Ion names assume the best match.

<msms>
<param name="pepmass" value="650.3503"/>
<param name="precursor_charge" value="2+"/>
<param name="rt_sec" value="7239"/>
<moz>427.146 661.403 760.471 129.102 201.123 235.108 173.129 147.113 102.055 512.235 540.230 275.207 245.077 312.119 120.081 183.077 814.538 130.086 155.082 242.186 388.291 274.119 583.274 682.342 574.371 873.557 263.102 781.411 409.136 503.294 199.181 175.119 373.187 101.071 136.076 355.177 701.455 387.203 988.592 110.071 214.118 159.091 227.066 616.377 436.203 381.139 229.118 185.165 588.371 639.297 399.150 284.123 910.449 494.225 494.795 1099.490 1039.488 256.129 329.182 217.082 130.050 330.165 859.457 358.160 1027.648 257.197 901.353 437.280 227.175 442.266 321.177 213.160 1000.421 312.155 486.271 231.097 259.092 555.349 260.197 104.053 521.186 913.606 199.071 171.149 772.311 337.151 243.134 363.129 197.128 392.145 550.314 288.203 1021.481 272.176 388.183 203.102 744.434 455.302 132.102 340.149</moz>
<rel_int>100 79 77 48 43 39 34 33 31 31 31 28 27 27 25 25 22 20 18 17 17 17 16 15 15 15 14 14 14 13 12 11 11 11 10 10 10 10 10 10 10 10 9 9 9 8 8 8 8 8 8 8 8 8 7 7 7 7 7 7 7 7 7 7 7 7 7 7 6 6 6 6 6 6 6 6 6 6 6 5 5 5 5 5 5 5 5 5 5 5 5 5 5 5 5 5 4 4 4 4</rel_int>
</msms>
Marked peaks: 147.113 y1 +K, 275.207 y2 +K, 388.291 y3 +L, 574.371 y4 +W, 661.403 y5 +S, 760.471 y6 +V, 873.557 y7 +I, 437.280 y7^2, 494.795 y8^2 +D, 183.077 b2 +(pyro)-QA, 312.119 b3 +E, 427.146 b4 +D, 540.230 b5 +I, 639.297 b6 +V, 129.102 y1-18, 130.086 y1-17, 257.197 y2-18, 550.314 y9-18^2, 409.136 b4-18, 155.082 a2, 284.123 a3, 399.150 a4, 512.235 a5, 340.149 int(EDI-18), 355.177 int(VSW-18), 358.160 int(EDI), 373.187 int(VSW), 387.203 int(SWL), 486.271 int(IVSW), 101.071 Imm-Q, 102.055 Imm-E, 159.091 Imm-W
Rank 1: (pyro)-QAEDIVSWLKK
How sure: 0.99
PTMs: cyclisation to pyroglutamate on the N-terminus; Calculated mass: 1298.6871 Da; Error: -0.8 ppm; Explained intensity: 52%; Bond coverage: 9 of 10; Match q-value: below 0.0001; Order taken from the database: Q1-A2
Probable co-eluting peptide: SSVNVLLTNLIK (2+, m/z 650.90): 260.197 y2, 388.183 b4, 588.371 y5, 701.455 y6, 814.538 y7, 913.606 y8, 1027.648 y9

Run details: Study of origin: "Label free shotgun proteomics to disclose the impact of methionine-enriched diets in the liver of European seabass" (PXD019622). Origin (species): Dicentrarchus labrax. Sample conditions: material: liver; time: 85 days of feeding. The protease used was trypsin. Spectra were acquired on Q Exactive.